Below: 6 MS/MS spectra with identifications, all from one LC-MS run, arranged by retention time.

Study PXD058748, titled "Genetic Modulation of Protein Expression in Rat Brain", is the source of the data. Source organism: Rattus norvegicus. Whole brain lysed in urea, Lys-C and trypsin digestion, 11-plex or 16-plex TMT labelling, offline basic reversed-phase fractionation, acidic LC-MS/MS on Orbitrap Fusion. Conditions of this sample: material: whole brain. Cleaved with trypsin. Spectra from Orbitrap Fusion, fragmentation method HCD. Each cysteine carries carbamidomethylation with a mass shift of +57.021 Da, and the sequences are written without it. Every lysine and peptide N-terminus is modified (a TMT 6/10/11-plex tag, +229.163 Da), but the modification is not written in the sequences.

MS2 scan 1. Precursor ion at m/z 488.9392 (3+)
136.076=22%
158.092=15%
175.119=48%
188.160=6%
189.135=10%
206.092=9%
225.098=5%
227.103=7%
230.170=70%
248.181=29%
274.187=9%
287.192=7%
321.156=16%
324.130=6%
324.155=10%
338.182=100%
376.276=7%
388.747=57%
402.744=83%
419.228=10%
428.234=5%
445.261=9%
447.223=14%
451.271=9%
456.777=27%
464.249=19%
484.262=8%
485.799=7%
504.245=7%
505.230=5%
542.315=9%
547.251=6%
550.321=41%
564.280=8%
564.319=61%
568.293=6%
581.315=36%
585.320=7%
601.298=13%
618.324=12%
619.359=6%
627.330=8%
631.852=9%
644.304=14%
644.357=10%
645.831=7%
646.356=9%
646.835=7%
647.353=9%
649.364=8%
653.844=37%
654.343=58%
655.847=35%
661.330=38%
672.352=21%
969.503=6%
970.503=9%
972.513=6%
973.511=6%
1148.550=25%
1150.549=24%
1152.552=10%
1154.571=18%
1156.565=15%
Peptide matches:
1. GCKPPEYR, probability 0.99
Modifications: only the fixed ones
Molecular formula: C59[13C]8H107N15[15N]2O17S
Backbone bonds with an ion: 6 of 7
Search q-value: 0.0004
Ions assigned:
mz,ion
338.182,y2
402.744,b3++
230.170,tag ion
564.319,b6++
175.119,y1
661.330,y5
136.076,imm(Y)
321.156,y2-NH3
158.092,y1-NH3
644.304,y5-NH3
447.223,b2
419.228,a2
324.155,internal-PPE
451.271,b4++
564.280,y4
287.192,b1
547.251,y4-NH3

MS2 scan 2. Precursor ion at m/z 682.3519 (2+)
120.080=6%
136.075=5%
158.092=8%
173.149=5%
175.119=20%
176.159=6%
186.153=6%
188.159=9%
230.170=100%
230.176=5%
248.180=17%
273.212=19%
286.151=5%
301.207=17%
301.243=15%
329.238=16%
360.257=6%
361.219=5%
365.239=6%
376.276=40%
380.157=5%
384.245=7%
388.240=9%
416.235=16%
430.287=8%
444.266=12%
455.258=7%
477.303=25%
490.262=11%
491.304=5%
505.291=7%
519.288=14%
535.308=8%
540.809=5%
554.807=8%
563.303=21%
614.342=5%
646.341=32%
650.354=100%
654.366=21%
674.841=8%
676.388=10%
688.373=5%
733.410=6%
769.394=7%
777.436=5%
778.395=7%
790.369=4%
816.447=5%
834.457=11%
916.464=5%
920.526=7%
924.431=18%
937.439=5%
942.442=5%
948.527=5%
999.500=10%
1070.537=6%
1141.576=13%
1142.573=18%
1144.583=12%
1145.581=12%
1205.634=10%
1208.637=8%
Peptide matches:
1. AM[Oxidation]FDYDK, probability 0.90
Modifications: oxidation on M2
Molecular formula: C56[13C]8H96N10[15N]2O18S
Backbone bonds with an ion: 6 of 6
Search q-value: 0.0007
Ions assigned:
mz,ion
230.170,tag ion
650.354,parent-CH4SO++
376.276,y1
646.341,b4-CH4SO
654.366,y3
273.212,a1
924.431,b6-CH4SO
301.207,b1
999.500,y6-CH4SO
384.245,b2-CH4SO
769.394,y4
120.080,imm(F)
136.075,imm(Y)
491.304,y2
916.464,y5

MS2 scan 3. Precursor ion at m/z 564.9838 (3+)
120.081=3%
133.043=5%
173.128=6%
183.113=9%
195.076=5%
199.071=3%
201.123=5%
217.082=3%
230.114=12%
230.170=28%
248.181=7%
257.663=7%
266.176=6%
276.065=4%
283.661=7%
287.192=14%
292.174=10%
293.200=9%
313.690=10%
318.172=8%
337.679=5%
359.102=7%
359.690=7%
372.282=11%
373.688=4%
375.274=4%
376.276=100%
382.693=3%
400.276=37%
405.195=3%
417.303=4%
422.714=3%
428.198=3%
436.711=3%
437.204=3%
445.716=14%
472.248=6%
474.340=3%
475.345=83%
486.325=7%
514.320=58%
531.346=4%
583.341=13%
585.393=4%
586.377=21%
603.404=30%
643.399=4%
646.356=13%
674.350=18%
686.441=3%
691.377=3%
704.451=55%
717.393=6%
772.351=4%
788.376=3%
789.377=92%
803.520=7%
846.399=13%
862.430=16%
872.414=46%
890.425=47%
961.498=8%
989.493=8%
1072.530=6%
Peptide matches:
1. GLNCDTVTQVK, probability 0.99
Modifications: only the fixed ones
Molecular formula: C66[13C]8H127N17[15N]2O23S
Backbone bonds with an ion: 10 of 10
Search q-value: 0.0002
Ions assigned:
mz,ion
376.276,y1
789.377,b5
475.345,y2
514.320,b3
704.451,y4
890.425,b6
872.414,b6-H2O
400.276,b2
603.404,y3
230.170,tag ion
586.377,y3-NH3
674.350,b4
862.430,a6
287.192,b1
646.356,a4
230.114,internal-TQ
372.282,a2
183.113,internal-TV-H2O
961.498,a7
989.493,b7
486.325,a3
803.520,y5
173.128,internal-TV-CO
1072.530,b8-H2O
133.043,imm(C(cam))
201.123,internal-TV
276.065,internal-CD
585.393,y3-H2O
772.351,b5-NH3
217.082,internal-DT
199.071,internal-DT-H2O
686.441,y4-H2O

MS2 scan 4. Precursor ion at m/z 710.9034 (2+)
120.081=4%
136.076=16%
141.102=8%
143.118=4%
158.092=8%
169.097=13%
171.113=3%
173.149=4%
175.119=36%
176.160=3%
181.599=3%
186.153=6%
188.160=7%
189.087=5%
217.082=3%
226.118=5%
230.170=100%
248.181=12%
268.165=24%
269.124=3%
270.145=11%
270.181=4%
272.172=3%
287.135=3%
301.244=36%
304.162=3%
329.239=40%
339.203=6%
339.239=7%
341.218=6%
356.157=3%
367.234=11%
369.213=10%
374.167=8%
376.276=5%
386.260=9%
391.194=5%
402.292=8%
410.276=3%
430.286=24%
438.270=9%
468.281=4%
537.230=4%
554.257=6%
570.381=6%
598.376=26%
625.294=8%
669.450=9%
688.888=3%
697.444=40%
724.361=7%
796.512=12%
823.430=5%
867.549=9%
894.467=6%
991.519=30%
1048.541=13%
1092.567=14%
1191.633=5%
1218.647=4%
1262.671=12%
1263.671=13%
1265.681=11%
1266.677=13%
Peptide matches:
1. VTPAVVAYSER, probability 0.99
Modifications: only the fixed ones
Molecular formula: C61[13C]4H106N15[15N]O19
Backbone bonds with an ion: 10 of 10
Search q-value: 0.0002
Ions assigned:
mz,ion
230.170,tag ion
329.239,b1
697.444,b5
175.119,y1
301.244,a1
991.519,y9
598.376,b4
268.165,internal-PAV
430.286,b2
136.076,imm(Y)
1092.567,y10
169.097,internal-PA
796.512,b6
367.234,internal-PAVV
270.145,internal-TPA
369.213,internal-TPAV
669.450,a5
867.549,b7
438.270,internal-PAVVA
402.292,a2
158.092,y1-NH3
141.102,internal-PA-CO
625.294,y5
374.167,y3-NH3
724.361,y6
894.467,y8
341.218,internal-AVVA
570.381,a4
554.257,y4
823.430,y7
391.194,y3
189.087,internal-SE-CO
537.230,y4-NH3
270.181,internal-AVV
143.118,internal-AV-CO
217.082,internal-SE
304.162,y2
287.135,y2-NH3
171.113,internal-AV

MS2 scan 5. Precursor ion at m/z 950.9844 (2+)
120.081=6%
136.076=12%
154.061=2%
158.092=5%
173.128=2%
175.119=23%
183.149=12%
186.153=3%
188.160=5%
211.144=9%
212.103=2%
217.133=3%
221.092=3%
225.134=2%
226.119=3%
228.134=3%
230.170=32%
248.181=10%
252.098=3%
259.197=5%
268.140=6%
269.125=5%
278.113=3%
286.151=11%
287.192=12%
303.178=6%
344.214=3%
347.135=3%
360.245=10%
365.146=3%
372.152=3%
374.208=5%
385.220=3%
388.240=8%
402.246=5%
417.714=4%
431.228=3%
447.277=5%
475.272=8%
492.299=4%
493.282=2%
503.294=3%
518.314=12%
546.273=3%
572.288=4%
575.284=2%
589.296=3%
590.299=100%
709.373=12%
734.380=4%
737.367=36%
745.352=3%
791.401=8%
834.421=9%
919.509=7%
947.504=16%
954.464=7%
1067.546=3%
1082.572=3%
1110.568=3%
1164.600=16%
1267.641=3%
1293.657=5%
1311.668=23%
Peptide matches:
1. GTSDFPLYGGSSTVQR, probability 0.99
Modifications: only the fixed ones
Molecular formula: C80[13C]4H130N21[15N]O28
Backbone bonds with an ion: 13 of 15
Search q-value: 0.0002
Ions assigned:
mz,ion
590.299,b4
737.367,b5
230.170,tag ion
175.119,y1
1311.668,y12
947.504,b7
1164.600,y11
183.149,internal-PL-CO
709.373,a5
136.076,imm(Y)
287.192,b1
286.151,y2-NH3
360.245,a2
211.144,internal-PL
834.421,b6
388.240,b2
475.272,b3
791.401,y8
954.464,y9
919.509,a7
303.178,y2
120.081,imm(F)
402.246,y3
158.092,y1-NH3
374.208,internal-PLY
259.197,a1
447.277,a3
572.288,b4-H2O
734.380,y7
1067.546,y10
1082.572,a8
1110.568,b8
503.294,y4
278.113,internal-YGG
221.092,internal-YG
228.134,internal-VQ
365.146,internal-YGGS
385.220,y3-NH3
431.228,internal-PLYG
575.284,internal-PLYGGS

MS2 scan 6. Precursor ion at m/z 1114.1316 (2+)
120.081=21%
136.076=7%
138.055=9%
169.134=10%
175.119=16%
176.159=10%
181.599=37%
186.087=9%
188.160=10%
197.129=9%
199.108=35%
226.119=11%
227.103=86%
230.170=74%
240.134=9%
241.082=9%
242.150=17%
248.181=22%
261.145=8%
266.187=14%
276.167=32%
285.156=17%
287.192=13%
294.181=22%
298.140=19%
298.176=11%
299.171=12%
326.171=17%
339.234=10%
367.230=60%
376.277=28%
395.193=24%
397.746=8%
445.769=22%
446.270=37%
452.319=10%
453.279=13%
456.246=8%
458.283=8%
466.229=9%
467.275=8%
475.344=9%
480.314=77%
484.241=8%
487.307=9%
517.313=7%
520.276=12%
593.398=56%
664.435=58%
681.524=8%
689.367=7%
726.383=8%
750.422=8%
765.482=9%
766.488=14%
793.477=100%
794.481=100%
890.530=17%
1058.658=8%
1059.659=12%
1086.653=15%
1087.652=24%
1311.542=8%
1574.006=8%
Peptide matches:
1. HLIAEPPVPEVSALQGVLE, probability 0.90
Modifications: only the fixed ones
Molecular formula: C99[13C]4H168N23[15N]O30
Backbone bonds with an ion: 8 of 18
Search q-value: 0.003
Ions assigned:
mz,ion
794.481,b5 isotope
793.477,b5
480.314,b2
230.170,tag ion
367.230,b1
664.435,b4
593.398,b3
395.193,internal-AEPP
294.181,internal-PPV
298.140,internal-AEP
326.171,internal-VPE
890.530,b6
285.156,internal-QGV
1086.653,b8
299.171,internal-LQG
520.276,internal-PPVPE
452.319,a2
339.234,a1
765.482,a5
261.145,y2
1058.658,a8
484.241,internal-PEVSA